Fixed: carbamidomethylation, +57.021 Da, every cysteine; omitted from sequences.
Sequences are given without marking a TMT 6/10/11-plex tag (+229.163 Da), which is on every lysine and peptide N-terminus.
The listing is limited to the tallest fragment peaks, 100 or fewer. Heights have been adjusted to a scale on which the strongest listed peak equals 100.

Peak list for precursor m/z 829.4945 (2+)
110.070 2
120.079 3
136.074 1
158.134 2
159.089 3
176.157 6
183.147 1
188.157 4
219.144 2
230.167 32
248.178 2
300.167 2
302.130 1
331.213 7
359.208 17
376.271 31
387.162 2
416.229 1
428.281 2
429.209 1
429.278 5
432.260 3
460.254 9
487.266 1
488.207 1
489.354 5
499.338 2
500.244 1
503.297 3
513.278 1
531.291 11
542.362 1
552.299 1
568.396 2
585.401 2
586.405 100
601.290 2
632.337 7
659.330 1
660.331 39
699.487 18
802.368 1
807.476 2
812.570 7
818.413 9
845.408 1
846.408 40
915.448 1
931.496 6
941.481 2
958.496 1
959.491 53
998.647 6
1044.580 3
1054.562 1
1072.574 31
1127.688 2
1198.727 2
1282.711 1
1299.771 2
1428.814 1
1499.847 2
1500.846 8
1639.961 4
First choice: ETAEWLIPLK
Chance of being right: 0.99
Modifications: only the fixed ones
Molecular formula: C73[13C]8H130N14[15N]2O20
Theoretical neutral mass: 1656.9856 Da
Share of listed intensity explained: 88%
Backbone bonds with an ion: 9 of 9
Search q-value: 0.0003
Protein: IKK (E5G603)
Species: Nematostella vectensis
Measured neutral mass: 1656.974 Da
Marked peaks: y3 at 586.405, b6 at 959.491, b5 at 846.408, b4 at 660.331, tag ion at 230.167, y1 at 376.271, b7 at 1072.574, y4 at 699.487, b1 at 359.208, b3 at 531.291, b2 at 460.254, a5 at 818.413, a1 at 331.213, y5 at 812.570, a4 at 632.337, y6 at 998.647, a6 at 931.496, y2 at 489.354, Imm-W at 159.089, a2 at 432.260, a7 at 1044.580, a3 at 503.297, y9 at 1299.771, y7 at 1127.688, internal-AEW at 387.162, b6-H2O at 941.481, y3-H2O at 568.396, internal-WL at 300.167, y8 at 1198.727, b9 at 1282.711, b7-H2O at 1054.562, internal-TAE at 302.130, internal-EWL at 429.209, internal-TAEW at 488.207, internal-AEWL at 500.244, b3-H2O at 513.278

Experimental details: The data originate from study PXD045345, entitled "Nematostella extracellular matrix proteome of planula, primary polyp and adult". The sample derives from Nematostella vectensis. The sample: material: decellularized mesoglea (extracellular matrix). Digest: trypsin. The data come from Q Exactive.